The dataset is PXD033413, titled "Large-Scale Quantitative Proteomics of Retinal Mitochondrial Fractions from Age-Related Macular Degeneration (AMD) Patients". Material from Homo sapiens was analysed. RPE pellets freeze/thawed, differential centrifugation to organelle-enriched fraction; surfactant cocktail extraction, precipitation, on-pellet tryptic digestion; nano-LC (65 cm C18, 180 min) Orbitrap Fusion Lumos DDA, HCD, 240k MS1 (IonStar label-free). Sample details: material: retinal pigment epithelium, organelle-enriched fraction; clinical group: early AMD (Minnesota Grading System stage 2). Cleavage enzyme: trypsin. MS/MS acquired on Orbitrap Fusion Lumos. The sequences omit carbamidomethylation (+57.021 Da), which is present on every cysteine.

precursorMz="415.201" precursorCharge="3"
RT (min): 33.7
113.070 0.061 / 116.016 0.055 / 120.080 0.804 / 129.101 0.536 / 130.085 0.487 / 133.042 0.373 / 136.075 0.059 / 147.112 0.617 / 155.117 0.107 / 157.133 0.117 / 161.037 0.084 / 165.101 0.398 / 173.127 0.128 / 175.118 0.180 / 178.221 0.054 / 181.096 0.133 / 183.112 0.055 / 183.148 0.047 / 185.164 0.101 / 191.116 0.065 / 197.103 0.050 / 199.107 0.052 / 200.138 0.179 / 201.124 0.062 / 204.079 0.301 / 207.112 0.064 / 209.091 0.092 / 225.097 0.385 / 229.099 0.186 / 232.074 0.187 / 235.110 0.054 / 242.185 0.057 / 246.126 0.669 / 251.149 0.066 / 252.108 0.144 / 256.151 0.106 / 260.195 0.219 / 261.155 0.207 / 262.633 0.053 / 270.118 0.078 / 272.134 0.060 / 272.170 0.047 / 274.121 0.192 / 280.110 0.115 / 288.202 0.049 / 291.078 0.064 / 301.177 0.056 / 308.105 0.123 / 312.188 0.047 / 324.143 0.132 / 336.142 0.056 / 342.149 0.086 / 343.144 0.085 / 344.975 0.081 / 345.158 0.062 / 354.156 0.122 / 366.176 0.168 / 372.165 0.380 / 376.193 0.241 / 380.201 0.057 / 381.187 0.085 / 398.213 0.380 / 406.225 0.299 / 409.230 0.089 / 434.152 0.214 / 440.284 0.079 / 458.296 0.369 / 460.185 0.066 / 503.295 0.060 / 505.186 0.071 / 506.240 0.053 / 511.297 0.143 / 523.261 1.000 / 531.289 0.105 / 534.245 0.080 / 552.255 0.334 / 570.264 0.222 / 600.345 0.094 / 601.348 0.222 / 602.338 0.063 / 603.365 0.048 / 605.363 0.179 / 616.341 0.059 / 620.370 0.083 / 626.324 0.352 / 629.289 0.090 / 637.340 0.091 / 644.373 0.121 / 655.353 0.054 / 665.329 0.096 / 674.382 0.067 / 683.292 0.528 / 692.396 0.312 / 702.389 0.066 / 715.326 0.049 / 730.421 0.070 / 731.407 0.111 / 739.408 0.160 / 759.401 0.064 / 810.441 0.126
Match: CLCAIDIHNK
ID confidence: very high, 99%
Next best: none close
PTMs: only the fixed ones | Calculated monoisotopic mass: 1242.5849 Da | Intensity explained: 30% | From protein: Ergosterol biosynthetic protein 28 homolog (ERG28, Q9UKR5) | Taxon: Homo sapiens
Explained peaks: y1-H2O at 129.101 | y1-NH3 at 130.085 | a1 at 133.042 | y1 at 147.112 | a2 at 246.126 | y4++ at 256.151 | y2 at 261.155 | b2 at 274.121 | int LCA at 345.158 | int DIH at 366.176 | y3-H2O at 380.201 | y3-NH3 at 381.187 | y3 at 398.213 | b3 at 434.152 | int CAID at 460.185 | b4 at 505.186 | y4 at 511.297 | y5 at 626.324 | y6 at 739.408 | y7 at 810.441